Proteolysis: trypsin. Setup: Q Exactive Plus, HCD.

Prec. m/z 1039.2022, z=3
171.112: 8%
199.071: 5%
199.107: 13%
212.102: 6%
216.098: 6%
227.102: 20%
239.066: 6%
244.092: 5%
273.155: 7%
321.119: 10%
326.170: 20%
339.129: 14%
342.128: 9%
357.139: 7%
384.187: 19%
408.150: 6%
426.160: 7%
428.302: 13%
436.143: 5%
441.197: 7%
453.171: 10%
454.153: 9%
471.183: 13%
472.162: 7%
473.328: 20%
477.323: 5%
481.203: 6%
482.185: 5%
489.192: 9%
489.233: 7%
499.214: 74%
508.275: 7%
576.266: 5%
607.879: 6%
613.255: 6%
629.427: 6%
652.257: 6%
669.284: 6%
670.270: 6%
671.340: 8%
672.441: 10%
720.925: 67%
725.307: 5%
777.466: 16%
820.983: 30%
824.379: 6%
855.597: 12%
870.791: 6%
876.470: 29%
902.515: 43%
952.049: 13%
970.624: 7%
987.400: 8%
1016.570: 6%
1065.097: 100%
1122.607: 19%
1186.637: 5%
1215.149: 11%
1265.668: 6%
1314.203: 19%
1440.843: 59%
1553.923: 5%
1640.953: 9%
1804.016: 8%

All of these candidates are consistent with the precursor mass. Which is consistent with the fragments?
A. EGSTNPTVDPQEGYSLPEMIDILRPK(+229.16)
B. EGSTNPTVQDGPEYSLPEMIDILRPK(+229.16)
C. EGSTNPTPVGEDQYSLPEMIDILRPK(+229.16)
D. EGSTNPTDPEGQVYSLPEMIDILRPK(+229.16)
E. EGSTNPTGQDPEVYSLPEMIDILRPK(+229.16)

Option E. Matches among the b and y ions: 18 for A, 18 for B, 18 for C, 19 for D and 24 for E.

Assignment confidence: very high
Peak labels:
1065.097	y16^2
499.214	internal-PTGQD
720.925	y10^2
1440.843	y10
902.515	y13^2
820.983	y12^2
326.170	internal-PEV
227.102	internal-PE
473.328	y2
1314.203	y21^2
1122.607	y17^2
384.187	internal-PTGQ
777.466	y11^2
428.302	y5^2
471.183	b5-H2O
199.107	internal-PT
952.049	y14^2
855.597	y5
1215.149	y19^2
1640.953	y12
342.128	internal-DPE
489.192	b5
171.112	internal-PT-CO
987.400	b10
1804.016	y13
441.197	internal-DPEV
357.139	b4-H2O
970.624	y6
489.233	internal-PEVY
472.162	b5-NH3
216.098	internal-TN
1265.668	y20^2
670.270	b7-NH3
212.102	internal-NP
607.879	y8^2
629.427	y3
1016.570	y15^2
669.284	b7-H2O
576.266	internal-PEVYS
1186.637	y18^2
1553.923	y11
244.092	internal-QD